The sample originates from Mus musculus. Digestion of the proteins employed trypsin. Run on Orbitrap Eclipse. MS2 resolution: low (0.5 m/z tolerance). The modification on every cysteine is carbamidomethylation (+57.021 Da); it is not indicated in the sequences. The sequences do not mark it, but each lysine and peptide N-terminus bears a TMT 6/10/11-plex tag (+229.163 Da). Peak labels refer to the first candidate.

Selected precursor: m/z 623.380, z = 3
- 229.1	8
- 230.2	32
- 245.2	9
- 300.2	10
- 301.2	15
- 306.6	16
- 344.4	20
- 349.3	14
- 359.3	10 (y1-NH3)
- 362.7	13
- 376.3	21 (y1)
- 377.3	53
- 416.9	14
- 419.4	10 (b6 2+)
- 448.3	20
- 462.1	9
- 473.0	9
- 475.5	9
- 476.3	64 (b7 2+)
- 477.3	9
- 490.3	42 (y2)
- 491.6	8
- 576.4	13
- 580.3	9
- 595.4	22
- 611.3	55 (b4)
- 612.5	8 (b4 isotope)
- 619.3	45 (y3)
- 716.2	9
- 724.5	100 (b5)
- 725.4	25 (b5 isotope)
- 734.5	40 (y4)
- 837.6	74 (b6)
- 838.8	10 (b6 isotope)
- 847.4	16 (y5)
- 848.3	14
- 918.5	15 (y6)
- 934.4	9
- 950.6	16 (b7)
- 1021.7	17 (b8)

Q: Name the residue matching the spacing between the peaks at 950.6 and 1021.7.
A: The peaks are 71.1 apart, matching alanine (A) with residue mass 71.0.

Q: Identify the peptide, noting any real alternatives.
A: NPLGLLIALDENK
Confidence: 0.99

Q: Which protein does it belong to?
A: Sucrase-isomaltase, intestinal (Mgam, A0A571BF69), residues 2601 to 2613.

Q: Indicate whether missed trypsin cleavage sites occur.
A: No, none.

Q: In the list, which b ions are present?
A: b4, b5, b6, b7 and b8.

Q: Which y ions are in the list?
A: y1, y2, y3, y4, y5 and y6.